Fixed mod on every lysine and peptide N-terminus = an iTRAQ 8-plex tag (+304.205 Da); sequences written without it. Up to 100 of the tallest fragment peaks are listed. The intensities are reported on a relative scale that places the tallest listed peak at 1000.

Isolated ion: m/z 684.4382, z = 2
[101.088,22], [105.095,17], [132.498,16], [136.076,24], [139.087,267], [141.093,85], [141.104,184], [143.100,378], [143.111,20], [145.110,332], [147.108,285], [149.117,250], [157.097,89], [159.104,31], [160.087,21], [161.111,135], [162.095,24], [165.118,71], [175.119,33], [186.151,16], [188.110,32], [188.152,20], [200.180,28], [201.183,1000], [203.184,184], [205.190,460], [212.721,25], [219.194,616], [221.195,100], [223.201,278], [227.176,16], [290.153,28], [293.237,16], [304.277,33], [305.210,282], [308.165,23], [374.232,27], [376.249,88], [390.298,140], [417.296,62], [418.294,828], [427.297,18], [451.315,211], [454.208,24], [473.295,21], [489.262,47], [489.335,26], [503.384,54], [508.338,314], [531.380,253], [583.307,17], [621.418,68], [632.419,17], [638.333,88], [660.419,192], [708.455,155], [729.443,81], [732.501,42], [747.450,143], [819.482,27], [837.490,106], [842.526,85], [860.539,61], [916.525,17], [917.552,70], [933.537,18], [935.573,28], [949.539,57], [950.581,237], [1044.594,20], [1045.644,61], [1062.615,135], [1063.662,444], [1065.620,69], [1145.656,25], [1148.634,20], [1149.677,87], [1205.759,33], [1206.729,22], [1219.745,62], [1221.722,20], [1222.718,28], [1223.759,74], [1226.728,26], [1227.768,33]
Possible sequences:
#1 LLESIGK (99%)
PTMs: only the fixed ones; Formula: C48[13C]14H110N14[15N]2O17; Calculated mass: 1366.8645 Da; Precursor mass error: -2.0 ppm; Bond coverage: 6 of 6; Measured neutral mass: 1366.862 Da; Residues whose order the peaks leave open: none
What each peak is:
mz,ion
418.294,b1
508.338,y2
305.210,tag ion
531.380,b2
950.581,y6
451.315,y1
660.419,b3
708.455,y4
747.450,b4
390.298,a1
837.490,y5
842.526,b5-H2O
729.443,b4-H2O
917.552,b6
621.418,y3
860.539,b5
503.384,a2
819.482,y5-H2O
933.537,y6-NH3
632.419,a3

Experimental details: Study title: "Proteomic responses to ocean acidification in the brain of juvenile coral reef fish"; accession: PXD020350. Species: Acanthochromis polyacanthus. Conditions of this sample: material: whole brain; time: juvenile, 5 weeks old; extract: protein, tryptic peptides, SCX fractionated; mixed channels: control and elevated CO2 (short-term, long-term, inter-generational) for sensitive and tolerant parental phenotypes. Protease: trypsin. Recorded on Q Exactive HF.